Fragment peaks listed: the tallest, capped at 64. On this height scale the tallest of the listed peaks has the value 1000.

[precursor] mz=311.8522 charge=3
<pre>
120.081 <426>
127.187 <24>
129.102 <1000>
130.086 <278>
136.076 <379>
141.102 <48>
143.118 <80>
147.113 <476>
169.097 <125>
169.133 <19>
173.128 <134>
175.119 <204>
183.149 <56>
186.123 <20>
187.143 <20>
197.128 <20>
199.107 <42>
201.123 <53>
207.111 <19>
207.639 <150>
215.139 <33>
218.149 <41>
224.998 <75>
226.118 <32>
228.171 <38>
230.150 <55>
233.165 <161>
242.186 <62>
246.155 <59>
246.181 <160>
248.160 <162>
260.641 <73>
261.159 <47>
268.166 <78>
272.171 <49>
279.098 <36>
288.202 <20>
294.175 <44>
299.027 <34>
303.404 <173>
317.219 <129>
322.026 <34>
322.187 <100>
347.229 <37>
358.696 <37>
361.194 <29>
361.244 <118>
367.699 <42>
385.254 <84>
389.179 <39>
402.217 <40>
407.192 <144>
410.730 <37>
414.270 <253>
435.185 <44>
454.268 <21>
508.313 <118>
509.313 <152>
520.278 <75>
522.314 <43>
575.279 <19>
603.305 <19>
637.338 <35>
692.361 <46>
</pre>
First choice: IKYDPAVK (confidence 0.99)
Calculated mass: 932.5331 Da
Precursor mass error: +1.8 ppm
Backbone bonds with an ion: 6 of 7
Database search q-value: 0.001
Observed mass: 932.535 Da
Stretches of unproven order: Y3-D4
Matched peaks: y1+ (147.113) | y2+ (246.181) | y3+ (317.219) | y4+ (414.270) | y4++ (207.639) | y6+ (692.361) | y7++ (410.730) | b2+ (242.186) | b4+ (520.278) | b4++ (260.641) | y1-H2O+ (129.102) | y1-NH3+ (130.086) | y2-H2O+ (228.171) | y7-NH3++ (402.217) | PAV internal (268.166) | KYD internal (407.192) | immonium Y (136.076)

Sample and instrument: Peptides were produced with trypsin as the protease. The experiment used HCD for fragmentation.